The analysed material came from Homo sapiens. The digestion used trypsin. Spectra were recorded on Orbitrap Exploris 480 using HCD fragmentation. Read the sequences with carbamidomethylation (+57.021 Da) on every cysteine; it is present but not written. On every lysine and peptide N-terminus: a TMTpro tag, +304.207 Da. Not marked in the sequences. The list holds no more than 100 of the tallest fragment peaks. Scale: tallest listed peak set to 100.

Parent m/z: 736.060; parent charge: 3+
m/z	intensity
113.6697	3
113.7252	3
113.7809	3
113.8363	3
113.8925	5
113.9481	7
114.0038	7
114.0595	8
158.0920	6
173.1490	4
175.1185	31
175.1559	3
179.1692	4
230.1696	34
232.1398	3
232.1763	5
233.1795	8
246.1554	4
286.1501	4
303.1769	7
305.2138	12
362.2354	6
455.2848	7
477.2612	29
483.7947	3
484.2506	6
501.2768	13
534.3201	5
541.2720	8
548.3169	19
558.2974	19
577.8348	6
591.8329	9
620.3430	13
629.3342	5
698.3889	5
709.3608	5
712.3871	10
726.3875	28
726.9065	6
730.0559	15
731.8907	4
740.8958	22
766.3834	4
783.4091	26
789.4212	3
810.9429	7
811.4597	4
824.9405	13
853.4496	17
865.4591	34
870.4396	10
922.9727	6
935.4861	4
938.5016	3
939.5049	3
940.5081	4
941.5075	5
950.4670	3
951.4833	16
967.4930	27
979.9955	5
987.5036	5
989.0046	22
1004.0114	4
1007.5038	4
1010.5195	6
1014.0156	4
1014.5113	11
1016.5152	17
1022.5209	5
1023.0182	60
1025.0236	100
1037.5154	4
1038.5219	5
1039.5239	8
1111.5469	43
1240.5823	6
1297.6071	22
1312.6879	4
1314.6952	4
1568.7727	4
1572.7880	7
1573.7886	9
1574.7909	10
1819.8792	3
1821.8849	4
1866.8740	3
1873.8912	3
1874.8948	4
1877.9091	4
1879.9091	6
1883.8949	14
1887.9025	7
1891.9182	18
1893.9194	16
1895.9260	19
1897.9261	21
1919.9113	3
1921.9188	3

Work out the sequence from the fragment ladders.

Neutral mass 2205.158 Da (precursor m/z 736.060, 3+).

The y ladder begins at 19.018 (water plus a proton) and is read from the C-terminus:
y1 175.1185: +156.1007 = R
y2 246.1554: +71.0369 = A
y3 303.1769: +57.0215 = G
y5 501.2768: +198.0999 = tentatively P + T, order unknown
y6 558.2974: +57.0206 = G
y7 629.3342: +71.0368 = A
y8 726.3875: +97.0533 = P
y9 783.4091: +57.0216 = G
y10 870.4396: +87.0305 = S
y11 967.4930: +97.0534 = P
y13 1111.5469: +144.0539 = tentatively G + S, order unknown
y14 1240.5823: +129.0354 = E
y15 1297.6071: +57.0248 = G
MH+ - last y ion: 908.56 = a gap that this step does not resolve

For the b series, read from the N-terminus and start from a proton (1.007):
b1 362.2354: +361.2281 = G with the terminal +304.21
b2 477.2612: +115.0258 = D

The complement of y 1297.6071 lies 432.30 from b 477.2612: K(+304.21)

Sequence with mass gaps: GDKGE<144.0539>PSGPAG<198.0999>GAR.

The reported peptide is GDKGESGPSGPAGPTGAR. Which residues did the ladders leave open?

144.0539 = SG (calculated 144.053)
198.0999 = PT (calculated 198.100)
The peptide's calculated mass is 2205.164 Da.

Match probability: 99%
Peak identities: y1-NH3 at 158.0920, y1 at 175.1185, y2 at 246.1554, y3-NH3 at 286.1501, y3 at 303.1769, intact tag at 305.2138, b1 at 362.2354, b3++ at 455.2848, b2 at 477.2612, b4++ at 483.7947, y11++ at 484.2506, y5 at 501.2768, y6-NH3 at 541.2720, b5++ at 548.3169, y6 at 558.2974, b6++ at 591.8329, b7++ at 620.3430, y7 at 629.3342, y8-NH3 at 709.3608, b9++ at 712.3871, y8 at 726.3875, precursor-H2O+++ at 730.0559, b10-H2O++ at 731.8907, b10++ at 740.8958, y9-NH3 at 766.3834, y9 at 783.4091, b11++ at 789.4212, b12++ at 824.9405, b13++ at 853.4496, y16++ at 865.4591, y10 at 870.4396, y17++ at 922.9727, y11-NH3 at 950.4670, y11 at 967.4930, y13 at 1111.5469, y14 at 1240.5823, y15 at 1297.6071